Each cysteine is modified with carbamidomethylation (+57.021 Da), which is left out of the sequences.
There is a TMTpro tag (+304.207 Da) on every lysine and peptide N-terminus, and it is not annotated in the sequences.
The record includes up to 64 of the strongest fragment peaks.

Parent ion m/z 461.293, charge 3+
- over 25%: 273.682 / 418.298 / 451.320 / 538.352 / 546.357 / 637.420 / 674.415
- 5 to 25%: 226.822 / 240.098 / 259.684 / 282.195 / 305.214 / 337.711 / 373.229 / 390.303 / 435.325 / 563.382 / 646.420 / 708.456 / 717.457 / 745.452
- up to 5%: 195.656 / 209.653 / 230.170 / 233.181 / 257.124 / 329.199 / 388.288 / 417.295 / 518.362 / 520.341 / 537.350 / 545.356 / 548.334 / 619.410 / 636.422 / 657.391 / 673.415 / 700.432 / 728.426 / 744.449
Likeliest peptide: LQQAVSK
Certainty: 99%
Other possibilities: -
Modifications: only the fixed ones
Elemental formula: C49[13C]14H110N12[15N]4O17
Theoretical neutral mass: 1380.8586 Da
Share of listed intensity explained: 74%
Bonds covered: 6 of 6
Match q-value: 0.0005
Measured neutral mass: 1380.857 Da
What each peak is: 257.124 = int(QQ) | 305.214 = intact tag | 390.303 = a1 | 418.298 = b1 | 451.320 = y1 | 518.362 = a2 | 520.341 = y2-H2O | 538.352 = y2 | 546.357 = b2 | 619.410 = y3-H2O | 637.420 = y3 | 646.420 = a3 | 657.391 = b3-NH3 | 674.415 = b3 | 708.456 = y4 | 717.457 = a4 | 728.426 = b4-NH3 | 745.452 = b4

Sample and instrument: Proteolysis: trypsin. Note that the instrument was Orbitrap Fusion Lumos.